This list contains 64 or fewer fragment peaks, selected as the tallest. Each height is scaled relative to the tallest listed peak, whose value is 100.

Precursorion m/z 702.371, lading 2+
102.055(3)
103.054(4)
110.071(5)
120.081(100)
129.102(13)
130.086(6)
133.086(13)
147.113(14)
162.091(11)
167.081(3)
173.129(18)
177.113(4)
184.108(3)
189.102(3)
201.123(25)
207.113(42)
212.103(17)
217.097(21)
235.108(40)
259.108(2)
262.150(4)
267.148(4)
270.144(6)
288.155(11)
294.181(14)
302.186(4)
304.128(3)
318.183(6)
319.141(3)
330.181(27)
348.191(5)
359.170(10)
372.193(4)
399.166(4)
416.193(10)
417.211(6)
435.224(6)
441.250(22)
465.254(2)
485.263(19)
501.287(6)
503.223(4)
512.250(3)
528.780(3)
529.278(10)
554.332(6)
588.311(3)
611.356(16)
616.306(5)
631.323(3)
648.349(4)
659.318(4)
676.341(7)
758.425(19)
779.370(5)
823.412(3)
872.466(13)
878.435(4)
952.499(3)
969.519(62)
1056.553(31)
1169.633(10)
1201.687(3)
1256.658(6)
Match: FSLSPNFGIFFK (confidence 99%)
Molecular formula: C71H98N14O16
Share of listed intensity explained: 84%
Bond coverage: 11 of 11
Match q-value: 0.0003
Residues whose order the peaks leave open: none
Explained peaks: 120.081 -> F immonium; 129.102 -> y1-H2O; 130.086 -> y1-NH3; 147.113 -> y1; 173.129 -> SL-CO internal; 184.108 -> PN-CO internal; 201.123 -> SL internal; 207.113 -> a2; 212.103 -> PN internal; 217.097 -> b2-H2O; 235.108 -> b2; 270.144 -> SLS-H2O internal; 288.155 -> SLS internal; 294.181 -> y2; 318.183 -> FGI internal; 319.141 -> NFG internal; 330.181 -> b3-H2O; 348.191 -> b3; 359.170 -> PNF internal; 416.193 -> PNFG internal; 417.211 -> b4-H2O; 435.224 -> b4; 441.250 -> y3; 485.263 -> y8^2; 528.780 -> y9^2; 529.278 -> PNFGI internal; 554.332 -> y4; 611.356 -> y5; 676.341 -> PNFGIF internal; 758.425 -> y6; 872.466 -> y7; 952.499 -> y8-NH3; 969.519 -> y8; 1056.553 -> y9; 1169.633 -> y10; 1256.658 -> y11

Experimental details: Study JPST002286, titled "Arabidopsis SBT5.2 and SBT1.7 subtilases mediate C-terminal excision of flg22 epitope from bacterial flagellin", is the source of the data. Conditions of this sample: organism: Arabidopsis thaliana; strain: Columbia; material: native 2D gel piece of submerged culture medium; genotype: wild type; medium: B5 liquid medium with 1% sucrose; extract: in-gel Lys-C/trypsin digest. The proteins had been digested by trypsin. Instrument: Q Exactive, HCD.